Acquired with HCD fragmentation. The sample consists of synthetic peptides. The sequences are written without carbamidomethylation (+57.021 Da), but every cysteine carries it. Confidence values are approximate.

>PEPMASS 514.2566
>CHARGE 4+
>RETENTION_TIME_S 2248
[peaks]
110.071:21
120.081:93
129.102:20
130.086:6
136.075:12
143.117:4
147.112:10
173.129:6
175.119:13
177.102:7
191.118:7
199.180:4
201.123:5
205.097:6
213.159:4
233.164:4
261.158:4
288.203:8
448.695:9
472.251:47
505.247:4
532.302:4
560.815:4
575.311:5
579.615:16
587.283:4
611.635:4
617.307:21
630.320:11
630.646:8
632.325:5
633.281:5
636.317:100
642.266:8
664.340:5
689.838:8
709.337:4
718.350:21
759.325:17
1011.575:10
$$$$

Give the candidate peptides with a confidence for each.
#1 FGLARLLGSQDHGDDPAER: near certain, 99%

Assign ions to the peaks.
| m/z | ion |
|---|---|
| 636.32 | y18+++ |
| 120.08 | Imm-F |
| 472.25 | y4+ |
| 617.31 | y17+++ |
| 110.07 | Imm-H |
| 759.33 | y7+ |
| 579.62 | y16+++ |
| 175.12 | y1+ |
| 448.70 | y8++ |
| 642.27 | y12++ |
| 177.10 | a2+ |
| 205.10 | b2+ |
| 587.28 | y5+ |

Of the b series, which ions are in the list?
b2.

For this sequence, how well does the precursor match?
Expected m/z 514.2567; deviation -0.2 ppm.

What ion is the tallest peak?
The peak at m/z 636.317 is the ion y18+++, which here means the last 18 residues (GLARLLGSQDHGDDPAER), charge 3+.